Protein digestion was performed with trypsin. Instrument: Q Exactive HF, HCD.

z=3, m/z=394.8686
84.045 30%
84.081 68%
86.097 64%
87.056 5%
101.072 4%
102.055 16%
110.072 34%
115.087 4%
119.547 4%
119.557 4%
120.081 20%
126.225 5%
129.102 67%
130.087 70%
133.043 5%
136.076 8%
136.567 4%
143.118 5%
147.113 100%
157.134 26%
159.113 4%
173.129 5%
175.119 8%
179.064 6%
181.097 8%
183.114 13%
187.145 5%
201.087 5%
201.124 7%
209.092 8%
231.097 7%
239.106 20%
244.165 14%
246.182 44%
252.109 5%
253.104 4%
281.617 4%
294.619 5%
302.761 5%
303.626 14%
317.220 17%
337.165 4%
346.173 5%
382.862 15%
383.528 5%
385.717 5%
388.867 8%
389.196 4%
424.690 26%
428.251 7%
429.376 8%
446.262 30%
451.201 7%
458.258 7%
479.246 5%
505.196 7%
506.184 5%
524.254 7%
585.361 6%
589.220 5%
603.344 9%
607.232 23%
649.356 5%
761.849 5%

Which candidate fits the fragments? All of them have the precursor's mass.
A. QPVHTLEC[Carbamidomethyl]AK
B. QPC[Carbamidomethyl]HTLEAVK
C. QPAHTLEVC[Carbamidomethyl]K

Which one? B, QPC[Carbamidomethyl]HTLEAVK.

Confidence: near certain
Annotation:
| m/z | ion |
|---|---|
| 84.045 | imm(E-H2O) |
| 84.081 | imm(K-NH3) |
| 86.097 | imm(L/I) |
| 101.072 | a1 |
| 102.055 | imm(E) |
| 110.072 | imm(H) |
| 129.102 | y1-H2O |
| 130.087 | y1-NH3 |
| 133.043 | imm(C(cam)) |
| 147.113 | y1 |
| 159.113 | y3²⁺ |
| 201.087 | int(EA) |
| 209.092 | b2-NH3 |
| 246.182 | y2 |
| 253.104 | b4-H2O²⁺ |
| 303.626 | b5-H2O²⁺ |
| 317.220 | y3 |
| 388.867 | parent-H2O³⁺ |
| 389.196 | parent-NH3³⁺ |
| 424.690 | b7-H2O²⁺ |
| 428.251 | y4-H2O |
| 446.262 | y4 |
| 479.246 | y8²⁺ |
| 505.196 | b4-H2O |
| 506.184 | b4-NH3 |
| 607.232 | b5-NH3 |